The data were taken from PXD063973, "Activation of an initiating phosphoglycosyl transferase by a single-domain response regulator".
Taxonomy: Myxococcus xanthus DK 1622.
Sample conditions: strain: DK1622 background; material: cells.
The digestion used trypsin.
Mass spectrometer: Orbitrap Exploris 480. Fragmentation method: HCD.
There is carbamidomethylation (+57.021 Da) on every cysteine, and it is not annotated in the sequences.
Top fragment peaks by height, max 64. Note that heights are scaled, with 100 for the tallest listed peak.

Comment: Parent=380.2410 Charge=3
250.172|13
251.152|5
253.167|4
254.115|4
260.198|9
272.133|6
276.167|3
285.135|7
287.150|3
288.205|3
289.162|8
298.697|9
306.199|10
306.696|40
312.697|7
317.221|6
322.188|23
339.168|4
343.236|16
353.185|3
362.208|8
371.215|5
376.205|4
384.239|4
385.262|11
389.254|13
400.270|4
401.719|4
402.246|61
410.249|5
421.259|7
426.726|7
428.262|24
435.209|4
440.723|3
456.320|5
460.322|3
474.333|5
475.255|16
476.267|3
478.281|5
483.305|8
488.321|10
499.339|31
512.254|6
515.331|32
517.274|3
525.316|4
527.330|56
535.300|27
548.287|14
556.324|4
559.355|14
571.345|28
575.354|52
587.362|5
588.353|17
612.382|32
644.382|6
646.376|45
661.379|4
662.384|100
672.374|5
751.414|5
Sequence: LRGTVPILNR
Confidence: 99%
Could also be: n/a
Mods: none | Molecular formula: C50H91N17O13 | Calculated mass: 1137.6982 Da | Error: +2.6 ppm | Matched intensity: 35% | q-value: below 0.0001 | Observed mass: 1137.701 Da
Peak identities: y3 (402.246), b5 (527.330), y5++ (306.696), y4 (515.331), y5 (612.382), a5 (499.339), b4 (428.262), y2 (289.162), b6++ (312.697), y2-NH3 (272.133), b4-H2O (410.249), b2-NH3 (253.167), y3-H2O (384.239), a4 (400.270)